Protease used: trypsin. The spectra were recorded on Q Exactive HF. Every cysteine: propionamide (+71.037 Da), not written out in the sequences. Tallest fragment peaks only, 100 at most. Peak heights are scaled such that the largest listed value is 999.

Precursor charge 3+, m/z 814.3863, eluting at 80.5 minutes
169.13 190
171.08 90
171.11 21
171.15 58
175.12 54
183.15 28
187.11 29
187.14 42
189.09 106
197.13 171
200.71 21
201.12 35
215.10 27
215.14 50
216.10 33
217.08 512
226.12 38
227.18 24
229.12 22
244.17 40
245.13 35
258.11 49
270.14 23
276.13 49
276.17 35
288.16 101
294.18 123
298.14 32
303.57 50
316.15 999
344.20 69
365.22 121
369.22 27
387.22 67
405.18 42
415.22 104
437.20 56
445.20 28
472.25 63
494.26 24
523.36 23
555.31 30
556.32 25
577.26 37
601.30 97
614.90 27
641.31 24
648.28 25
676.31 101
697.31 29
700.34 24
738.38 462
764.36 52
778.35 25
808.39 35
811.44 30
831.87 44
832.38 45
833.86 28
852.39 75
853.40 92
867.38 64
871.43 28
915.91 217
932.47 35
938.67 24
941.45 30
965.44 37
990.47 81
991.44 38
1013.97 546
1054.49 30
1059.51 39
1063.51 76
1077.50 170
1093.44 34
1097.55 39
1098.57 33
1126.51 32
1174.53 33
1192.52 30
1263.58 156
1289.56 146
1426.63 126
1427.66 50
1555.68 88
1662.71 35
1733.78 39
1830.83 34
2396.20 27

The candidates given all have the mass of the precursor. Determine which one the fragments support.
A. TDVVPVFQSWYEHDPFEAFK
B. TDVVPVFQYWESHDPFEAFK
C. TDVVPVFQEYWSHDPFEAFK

Choice C (TDVVPVFQEYWSHDPFEAFK). Matched ions (b and y): 17 for A, 18 for B and 20 for C.

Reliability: 0.99
Peak identities: 169.13: internal VP-CO, 187.11: internal DV-CO, 189.09: a2, 197.13: internal VP, 215.10: internal DV, 217.08: b2, 245.13: internal PF, 258.11: internal QE, 276.13: internal FQ, 276.17: y2-H2O, 288.16: a3, 294.18: y2, 298.14: b3-H2O, 316.15: b3, 344.20: internal PVF, 365.22: y3, 387.22: a4, 405.18: internal FQE, 415.22: b4, 472.25: internal PVFQ, 494.26: y4, 601.30: internal PVFQE, 738.38: y6, 764.36: internal PVFQEY, 778.35: y12²⁺, 808.39: precursor-H2O³⁺, 833.86: y13-NH3²⁺, 852.39: b14²⁺, 853.40: y7, 915.91: y14²⁺, 965.44: y15²⁺, 990.47: y8, 1013.97: y16²⁺, 1054.49: y17-H2O²⁺, 1063.51: y17²⁺, 1077.50: y9, 1263.58: y10, 1426.63: y11, 1555.68: y12, 1830.83: y14